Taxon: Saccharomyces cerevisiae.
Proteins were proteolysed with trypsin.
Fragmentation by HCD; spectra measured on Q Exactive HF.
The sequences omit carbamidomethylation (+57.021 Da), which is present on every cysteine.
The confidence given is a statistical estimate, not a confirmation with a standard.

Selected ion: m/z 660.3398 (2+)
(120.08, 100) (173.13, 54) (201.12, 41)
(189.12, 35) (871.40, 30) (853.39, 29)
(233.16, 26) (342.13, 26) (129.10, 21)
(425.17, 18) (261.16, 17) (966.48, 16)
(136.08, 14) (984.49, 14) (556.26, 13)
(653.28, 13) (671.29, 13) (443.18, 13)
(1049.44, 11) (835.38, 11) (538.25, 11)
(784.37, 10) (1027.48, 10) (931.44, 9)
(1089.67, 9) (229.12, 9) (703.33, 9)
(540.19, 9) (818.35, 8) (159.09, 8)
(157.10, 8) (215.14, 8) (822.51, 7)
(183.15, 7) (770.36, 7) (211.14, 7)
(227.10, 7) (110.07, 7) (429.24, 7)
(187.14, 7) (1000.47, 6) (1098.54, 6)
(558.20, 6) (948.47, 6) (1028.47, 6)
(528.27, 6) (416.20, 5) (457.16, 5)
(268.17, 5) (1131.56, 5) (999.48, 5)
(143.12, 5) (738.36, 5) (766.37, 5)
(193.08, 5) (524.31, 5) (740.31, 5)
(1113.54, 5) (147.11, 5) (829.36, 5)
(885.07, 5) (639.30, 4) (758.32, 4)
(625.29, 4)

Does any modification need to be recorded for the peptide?
No modifications to list.

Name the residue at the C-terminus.
That is glycine (G).

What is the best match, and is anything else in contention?
TVIDPEDTIFIG
Assignment confidence: 0.99
Also possible: nothing close

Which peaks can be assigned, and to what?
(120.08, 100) [imm. F] (173.13, 54) [a2] (201.12, 41) [b2]
(189.12, 35) [y2] (871.40, 30) [b8] (853.39, 29) [b8-H2O]
(233.16, 26) [IF-CO internal] (342.13, 26) [DPE internal] (129.10, 21) [n/a]
(425.17, 18) [n/a] (261.16, 17) [IF internal] (966.48, 16) [b9-H2O]
(136.08, 14) [n/a] (984.49, 14) [b9] (556.26, 13) [PEDTI internal]
(653.28, 13) [n/a] (671.29, 13) [n/a] (443.18, 13) [PEDT internal]
(1049.44, 11) [n/a] (835.38, 11) [n/a] (538.25, 11) [n/a]
(784.37, 10) [n/a] (1027.48, 10) [n/a] (931.44, 9) [n/a]
(1089.67, 9) [n/a] (229.12, 9) [ID internal] (703.33, 9) [PEDTIF internal]
(540.19, 9) [n/a] (818.35, 8) [n/a] (159.09, 8) [n/a]
(157.10, 8) [n/a] (215.14, 8) [TI internal] (822.51, 7) [n/a]
(183.15, 7) [n/a] (770.36, 7) [b7] (211.14, 7) [n/a]
(227.10, 7) [PE internal] (110.07, 7) [n/a] (429.24, 7) [b4]
(187.14, 7) [TI-CO internal] (1000.47, 6) [n/a] (1098.54, 6) [n/a]
(558.20, 6) [n/a] (948.47, 6) [n/a] (1028.47, 6) [n/a]
(528.27, 6) [n/a] (416.20, 5) [n/a] (457.16, 5) [DPED internal]
(268.17, 5) [n/a] (1131.56, 5) [b10] (999.48, 5) [n/a]
(143.12, 5) [n/a] (738.36, 5) [n/a] (766.37, 5) [n/a]
(193.08, 5) [n/a] (524.31, 5) [n/a] (740.31, 5) [n/a]
(1113.54, 5) [b10-H2O] (147.11, 5) [n/a] (829.36, 5) [n/a]
(885.07, 5) [n/a] (639.30, 4) [n/a] (758.32, 4) [n/a]
(625.29, 4) [n/a]